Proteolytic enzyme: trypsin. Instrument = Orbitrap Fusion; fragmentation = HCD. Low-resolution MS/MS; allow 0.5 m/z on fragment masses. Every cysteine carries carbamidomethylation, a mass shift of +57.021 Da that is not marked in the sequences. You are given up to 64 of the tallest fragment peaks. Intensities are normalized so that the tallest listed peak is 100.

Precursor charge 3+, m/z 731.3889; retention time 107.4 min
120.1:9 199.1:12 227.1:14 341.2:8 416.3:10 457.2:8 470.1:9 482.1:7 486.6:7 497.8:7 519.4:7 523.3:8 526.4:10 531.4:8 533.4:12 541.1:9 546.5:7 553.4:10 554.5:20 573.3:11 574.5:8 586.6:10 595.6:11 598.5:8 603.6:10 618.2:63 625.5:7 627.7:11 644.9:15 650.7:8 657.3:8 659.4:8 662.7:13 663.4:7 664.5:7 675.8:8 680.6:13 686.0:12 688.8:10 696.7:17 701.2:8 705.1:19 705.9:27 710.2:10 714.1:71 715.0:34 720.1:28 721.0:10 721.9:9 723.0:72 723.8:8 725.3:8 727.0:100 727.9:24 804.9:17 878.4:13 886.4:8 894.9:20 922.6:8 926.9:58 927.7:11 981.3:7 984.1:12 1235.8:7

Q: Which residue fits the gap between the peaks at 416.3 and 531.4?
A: The distance between the peaks is 115.1, which fits the residue mass of aspartate (D), 115.0.

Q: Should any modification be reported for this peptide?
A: Yes. Modification list: oxidation on M5.

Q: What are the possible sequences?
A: ILNPM(+15.99)GVTDAIEFLMDKLR
Probability correct: 0.99
Could also be: none close

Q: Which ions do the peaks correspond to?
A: {"F immonium": 120.1, "a2": 199.1, "b2": 227.1, "b3": 341.2, "y3": 416.3, "y8++": 526.4, "y4": 531.4, "y10++ or y16+++": 618.2, "y11++": 675.8, "y14++": 804.9, "y15++": 878.4, "y7": 922.6, "y16++": 926.9, "y10": 1235.8}

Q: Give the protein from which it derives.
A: Transcription termination factor Rho (rho, A0A2N9AUW6), residues 455 to 473.

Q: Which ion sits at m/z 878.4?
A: m/z 878.4 = y15++; the last 15 residues (MGVTDAIEFLMDKLR), charge 2+.

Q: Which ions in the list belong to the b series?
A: b2 and b3.